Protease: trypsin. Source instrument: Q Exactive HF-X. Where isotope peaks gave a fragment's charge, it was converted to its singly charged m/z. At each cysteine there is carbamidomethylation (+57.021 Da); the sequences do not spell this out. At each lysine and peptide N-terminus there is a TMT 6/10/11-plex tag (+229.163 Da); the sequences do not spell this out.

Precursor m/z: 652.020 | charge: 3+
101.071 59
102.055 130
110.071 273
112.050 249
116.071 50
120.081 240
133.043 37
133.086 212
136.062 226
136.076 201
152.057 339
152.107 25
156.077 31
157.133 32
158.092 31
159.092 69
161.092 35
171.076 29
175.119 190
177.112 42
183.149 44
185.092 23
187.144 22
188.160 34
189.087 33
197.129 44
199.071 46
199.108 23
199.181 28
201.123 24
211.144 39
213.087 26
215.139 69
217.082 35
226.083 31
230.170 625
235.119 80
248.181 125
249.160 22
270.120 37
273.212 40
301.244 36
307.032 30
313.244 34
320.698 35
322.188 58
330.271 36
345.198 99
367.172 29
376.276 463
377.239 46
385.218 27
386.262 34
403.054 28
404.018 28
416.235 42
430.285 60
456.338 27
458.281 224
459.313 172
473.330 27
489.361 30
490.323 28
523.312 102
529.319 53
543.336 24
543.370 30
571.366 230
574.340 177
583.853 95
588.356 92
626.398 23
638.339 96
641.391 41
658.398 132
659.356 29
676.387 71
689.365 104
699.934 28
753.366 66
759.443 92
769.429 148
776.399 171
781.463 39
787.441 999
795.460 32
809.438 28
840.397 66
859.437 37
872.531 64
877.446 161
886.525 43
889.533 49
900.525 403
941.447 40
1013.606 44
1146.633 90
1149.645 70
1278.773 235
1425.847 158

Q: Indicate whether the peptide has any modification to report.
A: Yes, it carries oxidation on M12.

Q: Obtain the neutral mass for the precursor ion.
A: Multiplying (m/z − 1.00728) by 3 gives a neutral mass of 1953.038 Da.

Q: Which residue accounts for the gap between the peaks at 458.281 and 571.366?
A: The interval measures 113.085 and matches leucine or isoleucine (L/I), residue mass 113.084.

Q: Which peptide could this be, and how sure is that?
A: DIISELLTSDDM[Oxidation]K
Assignment confidence: very strong, 99%

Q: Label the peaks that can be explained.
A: y1 (376.276), y2 (523.312), y3 (638.339), y4 (753.366), y5 (840.397), y6 (941.447), b1 (345.198), b2 (458.281), b3 (571.366), b4 (658.398), b5 (787.441), b6 (900.525), b7 (1013.606), y2-CH4SO (459.313), y3-CH4SO (574.340), y4-CH4SO (689.365), y5-CH4SO (776.399), y6-CH4SO (877.446), b5-H2O (769.429), a2 (430.285), a3 (543.370), a5 (759.443), a6 (872.531), immonium E (102.055), tag ion (230.170)

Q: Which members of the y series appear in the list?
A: y1, y2, y3, y4, y5 and y6.

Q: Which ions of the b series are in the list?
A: b1, b2, b3, b4, b5, b6 and b7.

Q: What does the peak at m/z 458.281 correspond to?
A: m/z 458.281 is due to b2, that is, the first 2 residues (DI), charge 1+.